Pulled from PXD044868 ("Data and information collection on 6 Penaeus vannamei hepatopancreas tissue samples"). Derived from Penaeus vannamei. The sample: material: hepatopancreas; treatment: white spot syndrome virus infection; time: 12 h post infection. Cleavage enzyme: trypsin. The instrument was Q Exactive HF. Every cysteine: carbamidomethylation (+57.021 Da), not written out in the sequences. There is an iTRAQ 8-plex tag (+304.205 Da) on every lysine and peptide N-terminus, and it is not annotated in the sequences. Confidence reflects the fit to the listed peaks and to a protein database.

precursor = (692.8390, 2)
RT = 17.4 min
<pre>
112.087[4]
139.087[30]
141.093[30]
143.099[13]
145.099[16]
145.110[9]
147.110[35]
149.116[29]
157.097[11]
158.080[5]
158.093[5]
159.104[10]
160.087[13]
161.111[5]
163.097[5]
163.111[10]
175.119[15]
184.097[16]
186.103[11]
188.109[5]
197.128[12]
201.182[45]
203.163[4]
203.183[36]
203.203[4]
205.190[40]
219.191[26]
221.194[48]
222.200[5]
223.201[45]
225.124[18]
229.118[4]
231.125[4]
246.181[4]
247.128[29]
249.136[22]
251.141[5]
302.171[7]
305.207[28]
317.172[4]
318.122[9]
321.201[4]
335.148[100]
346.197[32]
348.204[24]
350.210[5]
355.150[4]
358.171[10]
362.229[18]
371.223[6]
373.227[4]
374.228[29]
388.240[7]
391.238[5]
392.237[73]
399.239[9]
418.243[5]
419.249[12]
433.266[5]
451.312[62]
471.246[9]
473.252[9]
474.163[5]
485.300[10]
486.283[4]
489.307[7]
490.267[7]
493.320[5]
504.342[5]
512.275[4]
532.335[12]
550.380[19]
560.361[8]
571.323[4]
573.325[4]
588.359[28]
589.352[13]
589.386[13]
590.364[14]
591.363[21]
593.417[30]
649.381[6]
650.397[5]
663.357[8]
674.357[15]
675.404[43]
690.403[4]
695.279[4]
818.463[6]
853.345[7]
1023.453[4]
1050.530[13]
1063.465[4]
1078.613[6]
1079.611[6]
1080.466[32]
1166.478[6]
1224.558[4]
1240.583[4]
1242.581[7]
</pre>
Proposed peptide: GGLGTGTSDCR, 0.75; else something else, 0.25
Identified fragments: immonium R-NH3 at 112.087; y1-NH3 at 158.093; y1 at 175.119; y2-NH3 at 318.122; y2 at 335.148; b1 at 362.229; b2 at 419.249; a3 at 504.342; b3 at 532.335; b4 at 589.352; b5 at 690.403; y6 at 695.279; y8 at 853.345; y10 at 1023.453; b9 at 1050.530